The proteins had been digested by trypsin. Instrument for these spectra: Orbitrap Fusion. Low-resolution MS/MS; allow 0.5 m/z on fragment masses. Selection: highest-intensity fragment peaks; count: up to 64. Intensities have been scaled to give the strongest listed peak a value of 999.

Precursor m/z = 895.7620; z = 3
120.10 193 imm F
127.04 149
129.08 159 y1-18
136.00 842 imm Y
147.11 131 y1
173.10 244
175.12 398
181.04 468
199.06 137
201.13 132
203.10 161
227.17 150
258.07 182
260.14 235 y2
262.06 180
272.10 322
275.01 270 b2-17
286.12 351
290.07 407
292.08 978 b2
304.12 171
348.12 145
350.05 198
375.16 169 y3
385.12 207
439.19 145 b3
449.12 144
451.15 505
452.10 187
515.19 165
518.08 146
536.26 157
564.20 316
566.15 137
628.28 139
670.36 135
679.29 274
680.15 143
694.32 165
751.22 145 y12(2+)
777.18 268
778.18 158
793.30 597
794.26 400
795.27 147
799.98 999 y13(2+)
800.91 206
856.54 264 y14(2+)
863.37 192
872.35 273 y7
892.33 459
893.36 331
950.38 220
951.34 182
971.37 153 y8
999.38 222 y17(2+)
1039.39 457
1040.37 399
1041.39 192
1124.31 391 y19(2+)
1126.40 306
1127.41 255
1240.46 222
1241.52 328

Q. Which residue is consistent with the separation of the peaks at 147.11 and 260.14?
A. Observed difference: 113.03. Matching residue: leucine or isoleucine (L/I). Residue mass: 113.08.

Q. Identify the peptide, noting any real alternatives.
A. YQFSYGEVIPC[+57.0215]EQLVSHLC[+57.0215]DIK - 99%

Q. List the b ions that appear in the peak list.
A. b2 and b3.